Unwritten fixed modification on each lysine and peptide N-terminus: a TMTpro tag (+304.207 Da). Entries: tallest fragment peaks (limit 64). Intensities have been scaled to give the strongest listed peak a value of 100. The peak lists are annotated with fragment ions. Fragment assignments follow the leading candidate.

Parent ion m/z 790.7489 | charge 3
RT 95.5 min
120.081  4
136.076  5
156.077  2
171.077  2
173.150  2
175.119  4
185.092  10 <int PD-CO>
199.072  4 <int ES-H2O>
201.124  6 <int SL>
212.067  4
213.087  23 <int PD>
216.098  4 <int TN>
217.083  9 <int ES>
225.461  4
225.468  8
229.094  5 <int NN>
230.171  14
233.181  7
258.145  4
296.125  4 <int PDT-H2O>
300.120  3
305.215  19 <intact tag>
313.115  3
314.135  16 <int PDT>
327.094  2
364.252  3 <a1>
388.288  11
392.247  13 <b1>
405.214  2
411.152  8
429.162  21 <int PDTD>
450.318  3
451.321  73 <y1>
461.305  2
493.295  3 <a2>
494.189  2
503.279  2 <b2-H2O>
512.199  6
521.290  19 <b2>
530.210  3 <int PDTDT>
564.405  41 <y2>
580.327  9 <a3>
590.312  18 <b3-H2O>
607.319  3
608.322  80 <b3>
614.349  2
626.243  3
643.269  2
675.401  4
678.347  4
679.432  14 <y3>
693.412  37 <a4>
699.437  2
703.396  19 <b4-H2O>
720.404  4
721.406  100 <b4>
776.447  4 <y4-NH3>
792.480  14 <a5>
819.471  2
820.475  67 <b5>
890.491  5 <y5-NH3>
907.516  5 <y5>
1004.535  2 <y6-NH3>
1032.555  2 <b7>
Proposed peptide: SESLVPDTDTNNNDLK
Probability correct: 99%
Mods: only the fixed ones | Molecular formula: C87[13C]14H166N22[15N]4O38 | Theoretical neutral mass: 2369.2207 Da | Mass error: +1.7 ppm | Intensity explained: 84% | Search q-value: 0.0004 | Observed mass: 2369.225 Da | Residues the ladder does not order: P6-D7, T8-N11

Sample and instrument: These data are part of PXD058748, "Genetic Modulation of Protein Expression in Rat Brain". Organism of origin: Rattus norvegicus. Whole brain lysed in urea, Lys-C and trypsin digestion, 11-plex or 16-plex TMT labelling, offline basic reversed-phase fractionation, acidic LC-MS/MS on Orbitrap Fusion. Sample conditions: material: whole brain. The enzyme used for digestion was trypsin. Acquisition: HCD on Orbitrap Fusion.